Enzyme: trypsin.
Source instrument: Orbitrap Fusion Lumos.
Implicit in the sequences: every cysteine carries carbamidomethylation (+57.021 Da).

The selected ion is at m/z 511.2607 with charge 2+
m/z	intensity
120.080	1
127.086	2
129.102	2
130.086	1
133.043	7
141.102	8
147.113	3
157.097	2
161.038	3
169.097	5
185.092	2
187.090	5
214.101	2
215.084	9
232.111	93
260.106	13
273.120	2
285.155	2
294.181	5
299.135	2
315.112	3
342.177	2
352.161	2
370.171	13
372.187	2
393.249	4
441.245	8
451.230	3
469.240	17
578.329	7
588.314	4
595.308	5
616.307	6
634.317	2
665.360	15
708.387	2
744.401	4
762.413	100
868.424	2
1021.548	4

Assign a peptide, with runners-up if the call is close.
CVPSGGAVFK
Match confidence: high, 99%

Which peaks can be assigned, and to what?
762.413 (y8) | 232.111 (a2) | 469.240 (int PSGGAV) | 665.360 (y7) | 370.171 (int PSGGA) | 260.106 (b2) | 578.329 (y6) | 133.043 (a1) | 294.181 (y2) | 744.401 (y8-H2O) | 393.249 (y3) | 147.113 (y1) | 129.102 (y1-H2O) | 185.092 (int PS) | 299.135 (int PSGG) | 273.120 (int SGGA) | 285.155 (int GGAV) | 157.097 (int PS-CO) | 120.080 (Imm-F) | 130.086 (y1-NH3)

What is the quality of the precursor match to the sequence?
Calculation gives m/z 511.2604, hence an error of +0.6 ppm.

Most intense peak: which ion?
m/z 762.413 is y8: the last 8 residues (PSGGAVFK), charge 1+.

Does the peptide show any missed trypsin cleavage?
Missed cleavages: none.

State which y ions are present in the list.
y1, y2, y3, y6, y7 and y8.